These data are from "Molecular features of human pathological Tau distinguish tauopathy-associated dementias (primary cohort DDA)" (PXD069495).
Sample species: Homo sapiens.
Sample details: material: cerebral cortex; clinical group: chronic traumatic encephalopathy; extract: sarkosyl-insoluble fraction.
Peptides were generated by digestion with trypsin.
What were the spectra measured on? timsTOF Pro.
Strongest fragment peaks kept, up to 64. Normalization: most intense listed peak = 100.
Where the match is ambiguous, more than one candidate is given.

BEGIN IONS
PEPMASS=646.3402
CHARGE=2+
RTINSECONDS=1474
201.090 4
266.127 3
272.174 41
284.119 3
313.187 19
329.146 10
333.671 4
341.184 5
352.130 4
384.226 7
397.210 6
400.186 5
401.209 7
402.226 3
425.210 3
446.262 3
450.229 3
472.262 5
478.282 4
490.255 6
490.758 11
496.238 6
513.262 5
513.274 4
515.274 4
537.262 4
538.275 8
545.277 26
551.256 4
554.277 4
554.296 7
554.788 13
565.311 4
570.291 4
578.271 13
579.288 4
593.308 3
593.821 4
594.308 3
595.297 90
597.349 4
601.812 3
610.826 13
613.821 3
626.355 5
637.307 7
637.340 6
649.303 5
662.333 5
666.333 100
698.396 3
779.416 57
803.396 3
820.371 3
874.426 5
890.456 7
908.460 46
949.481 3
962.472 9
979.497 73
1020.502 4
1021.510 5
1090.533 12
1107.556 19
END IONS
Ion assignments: 266.127 = AGH internal, 272.174 = y2, 313.187 = b3, 329.146 = QAE internal, 333.671 = y6++, 384.226 = b4, 401.209 = y3, 490.255 = y9++, 496.238 = b5-NH3, 513.262 = b5, 538.275 = y4, 545.277 = y10-H2O++, 554.277 = y10++, 578.271 = y5-NH3, 595.297 = y5, 601.812 = y11-H2O++, 610.826 = y11++, 626.355 = b6, 637.340 = precursor-H2O++, 649.303 = y6-NH3, 666.333 = y6, 779.416 = y7, 874.426 = b9-NH3, 890.456 = y8-H2O, 908.460 = y8, 962.472 = y9-NH3, 979.497 = y9, 1020.502 = b10, 1090.533 = y10-NH3, 1107.556 = y10
Call: ALQAEIAGHEPR (firm, 99%)
PTMs: none; Chemical formula: C55H90N18O18; Precursor mass error: -1.7 ppm; Bond coverage: 10 of 11; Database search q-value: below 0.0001; Taxon: Homo sapiens; Termini: one end was not made by the enzyme; Residues whose order the peaks leave open: P11-R12